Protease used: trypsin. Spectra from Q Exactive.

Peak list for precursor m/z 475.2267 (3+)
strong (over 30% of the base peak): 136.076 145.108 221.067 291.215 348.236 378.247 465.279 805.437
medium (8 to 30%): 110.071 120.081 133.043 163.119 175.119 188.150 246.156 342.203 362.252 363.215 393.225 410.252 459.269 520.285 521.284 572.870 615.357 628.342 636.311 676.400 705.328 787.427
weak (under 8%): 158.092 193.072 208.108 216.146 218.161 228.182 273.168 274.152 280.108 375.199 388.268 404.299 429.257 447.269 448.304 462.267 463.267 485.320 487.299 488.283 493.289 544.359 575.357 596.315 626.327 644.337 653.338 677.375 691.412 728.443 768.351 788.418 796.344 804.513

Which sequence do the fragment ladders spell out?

Precursor m/z 475.2267, charge 3+, neutral mass 1422.658 Da.

y fragments, read from the C-terminus, starting with one water and one proton (19.018):
y1 291.215: +272.197 = K(+144.10)
y2 378.247: +87.032 = S
y3 465.279: +87.032 = S
y4 628.342: +163.063 = Y
Gap from the last y ion to MH+: 795.32 = a gap, left open

b fragments, read from the N-terminus, starting with one proton (1.007):
b1 246.156: +245.149 = T with the terminal +144.10
b2 393.225: +147.069 = F
b3 521.284: +128.059 = Q
b4 636.311: +115.027 = D
b5 796.344: +160.033 = C(+57.02)

[iTRAQ4plex]-TFQDC[Carbamidomethyl]YSSK[iTRAQ4plex] is the matched peptide, and its calculated mass is 1422.669 Da.

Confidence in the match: 90%
Identified fragments: 291.215 [y1] | 136.076 [immonium Y] | 465.279 [y3] | 378.247 [y2] | 145.108 [cleaved tag] | 636.311 [b4] | 521.284 [b3] | 246.156 [b1] | 393.225 [b2] | 133.043 [immonium C(cam)] | 628.342 [y4] | 120.081 [immonium F] | 493.289 [a3] | 768.351 [a5] | 796.344 [b5] | 218.161 [a1] | 447.269 [y3-H2O]